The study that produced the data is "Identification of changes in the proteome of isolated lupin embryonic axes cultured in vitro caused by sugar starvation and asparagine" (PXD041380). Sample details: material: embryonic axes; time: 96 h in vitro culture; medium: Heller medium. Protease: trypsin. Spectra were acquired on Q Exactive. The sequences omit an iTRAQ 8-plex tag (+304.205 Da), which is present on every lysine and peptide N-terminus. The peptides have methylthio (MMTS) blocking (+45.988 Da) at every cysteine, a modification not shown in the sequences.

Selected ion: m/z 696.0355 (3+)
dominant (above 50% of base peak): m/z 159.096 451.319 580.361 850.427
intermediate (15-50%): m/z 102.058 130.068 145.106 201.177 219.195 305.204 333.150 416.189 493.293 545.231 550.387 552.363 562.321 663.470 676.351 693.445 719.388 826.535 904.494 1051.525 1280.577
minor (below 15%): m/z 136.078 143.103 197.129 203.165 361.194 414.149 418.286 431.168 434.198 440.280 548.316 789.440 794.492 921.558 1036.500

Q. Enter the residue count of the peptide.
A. Residues: 12.

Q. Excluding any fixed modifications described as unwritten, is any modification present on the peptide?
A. No modifications to list.

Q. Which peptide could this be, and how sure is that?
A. STPEMWEDLIEK
ID confidence: secure, 99%

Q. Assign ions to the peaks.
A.
451.319	y1 +K
580.361	y2 +E
693.445	y3 +I
921.558	y5 +DL
493.293	b2 +ST
719.388	b4 +PE
850.427	b5 +M
1036.500	b6 +W
1280.577	b8 +ED

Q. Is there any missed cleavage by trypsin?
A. No missed sites.

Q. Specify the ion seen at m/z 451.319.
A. The annotation at m/z 451.319 is y1, which stands for the last residue (K), charge 1+.

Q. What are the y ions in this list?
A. y1, y2, y3 and y5.

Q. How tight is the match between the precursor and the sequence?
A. The m/z should be 696.0377 in theory, so the error is -3.2 ppm.